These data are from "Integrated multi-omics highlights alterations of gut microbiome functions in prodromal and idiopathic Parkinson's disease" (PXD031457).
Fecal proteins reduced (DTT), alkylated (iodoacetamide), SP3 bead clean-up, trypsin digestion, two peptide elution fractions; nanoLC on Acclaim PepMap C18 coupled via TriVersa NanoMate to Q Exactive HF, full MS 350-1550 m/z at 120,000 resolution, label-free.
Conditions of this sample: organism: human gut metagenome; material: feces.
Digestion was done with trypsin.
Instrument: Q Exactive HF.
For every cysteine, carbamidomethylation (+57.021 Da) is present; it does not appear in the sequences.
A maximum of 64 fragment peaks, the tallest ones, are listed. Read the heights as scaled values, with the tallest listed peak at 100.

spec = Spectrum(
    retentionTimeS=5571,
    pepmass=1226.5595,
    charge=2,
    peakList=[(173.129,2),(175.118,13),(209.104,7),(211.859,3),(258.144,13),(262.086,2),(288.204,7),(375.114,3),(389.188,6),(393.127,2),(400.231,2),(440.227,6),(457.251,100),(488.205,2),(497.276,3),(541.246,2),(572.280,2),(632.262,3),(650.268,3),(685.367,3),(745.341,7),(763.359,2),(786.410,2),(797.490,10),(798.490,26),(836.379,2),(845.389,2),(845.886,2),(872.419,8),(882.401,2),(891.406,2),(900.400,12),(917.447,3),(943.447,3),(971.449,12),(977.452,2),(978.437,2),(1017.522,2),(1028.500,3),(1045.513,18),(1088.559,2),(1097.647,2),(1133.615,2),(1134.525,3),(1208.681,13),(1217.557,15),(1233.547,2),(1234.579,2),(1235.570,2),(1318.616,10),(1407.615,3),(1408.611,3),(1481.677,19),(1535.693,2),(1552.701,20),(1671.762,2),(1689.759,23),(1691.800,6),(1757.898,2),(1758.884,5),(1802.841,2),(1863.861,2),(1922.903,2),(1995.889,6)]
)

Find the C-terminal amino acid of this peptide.
Arginine [R].

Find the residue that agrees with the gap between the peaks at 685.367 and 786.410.
The distance between the peaks is 101.043, which fits the residue mass of threonine (T), 101.048.

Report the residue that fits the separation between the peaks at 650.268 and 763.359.
The gap amounts to 113.091; the matching residue is leucine or isoleucine (L/I) at residue mass 113.084.

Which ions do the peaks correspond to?
* 175.12 = y1
* 400.23 = y3
* 457.25 = y4
* 572.28 = y5
* 685.37 = y6
* 786.41 = y7
* 917.45 = y8
* 1045.51 = y9
* 1217.56 = y11
* 1318.62 = y12
* 1481.68 = y13
* 1552.70 = y14
* 1689.76 = y15
* 845.39 = y15 2+
* 1802.84 = y16
* 258.14 = b3
* 389.19 = b4
* 650.27 = b6
* 763.36 = b7
* 900.40 = b8
* 971.45 = b9
* 1134.53 = b10
* 1235.57 = b11
* 1407.62 = b13
* 1995.89 = b18
* 440.23 = y4-NH3
* 1028.50 = y9-NH3
* 1535.69 = y14-NH3
* 1671.76 = y15-H2O
* 836.38 = y15-H2O 2+
* 943.45 = y17-H2O 2+
* 632.26 = b6-H2O
* 745.34 = b7-H2O
* 882.40 = b8-H2O
* 872.42 = a8
* 209.10 = HA internal
* 262.09 = CT internal
* 375.11 = MCT-H2O internal
* 393.13 = MCT internal
* 845.89 = y15 2+ M+1
* 1408.61 = b13 M+1

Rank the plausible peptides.
SGIMCTIHAYTGDQMTLDGPQR
Confidence: confident

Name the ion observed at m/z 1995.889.
m/z 1995.889 = b18; the first 18 residues (SGIMCTIHAYTGDQMTLD), charge 1+.